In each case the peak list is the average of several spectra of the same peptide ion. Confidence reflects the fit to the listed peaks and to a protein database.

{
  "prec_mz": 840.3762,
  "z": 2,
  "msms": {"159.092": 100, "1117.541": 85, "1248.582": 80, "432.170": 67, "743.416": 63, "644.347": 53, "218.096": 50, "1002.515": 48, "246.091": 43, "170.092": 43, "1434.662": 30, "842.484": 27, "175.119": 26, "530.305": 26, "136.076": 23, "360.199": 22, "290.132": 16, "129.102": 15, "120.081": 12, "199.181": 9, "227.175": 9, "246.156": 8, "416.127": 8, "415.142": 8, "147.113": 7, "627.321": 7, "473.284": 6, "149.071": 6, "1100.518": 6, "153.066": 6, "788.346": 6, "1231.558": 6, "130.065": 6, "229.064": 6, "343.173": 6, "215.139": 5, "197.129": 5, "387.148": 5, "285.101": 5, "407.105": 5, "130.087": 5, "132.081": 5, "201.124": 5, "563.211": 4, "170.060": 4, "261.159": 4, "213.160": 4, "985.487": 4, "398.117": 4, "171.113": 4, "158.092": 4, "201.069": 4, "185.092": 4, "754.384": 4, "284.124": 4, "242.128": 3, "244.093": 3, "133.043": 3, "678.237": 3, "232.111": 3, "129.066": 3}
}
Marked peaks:
y1 175.12
y2 246.16
y3 360.20
y4 473.28
y5 530.31
y6 644.35
y7 743.42
y8 842.48
y9 1002.52
y10 1117.54
y11 1248.58
y12 1434.66
b2 246.09
b3 432.17
b4 563.21
b5 678.24
y1-17 158.09
y3-17 343.17
y6-17 627.32
y9-17 985.49
y10-17 1100.52
y11-17 1231.56
b2-17 229.06
b3-17 415.14
a2 218.10
int(GI) 171.11
int(MDC[Carbamidomethyl]) 407.11
immonium C(cam) 133.04
immonium W 159.09
Assignment: NMWMDC[Carbamidomethyl]VVNGINAR
Match confidence: 99%
Close rivals: none close
Mods: carbamidomethylation on C6
Chemical formula: C69H110N22O21S3
Calculated mass: 1678.7378 Da
Cleavages seen: 12 of 13
From protein: Inducible ornithine decarboxylase (speF, P24169)
Location: 419-432
Organism: Escherichia coli

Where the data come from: The material is from Escherichia coli. Fragmentation = HCD.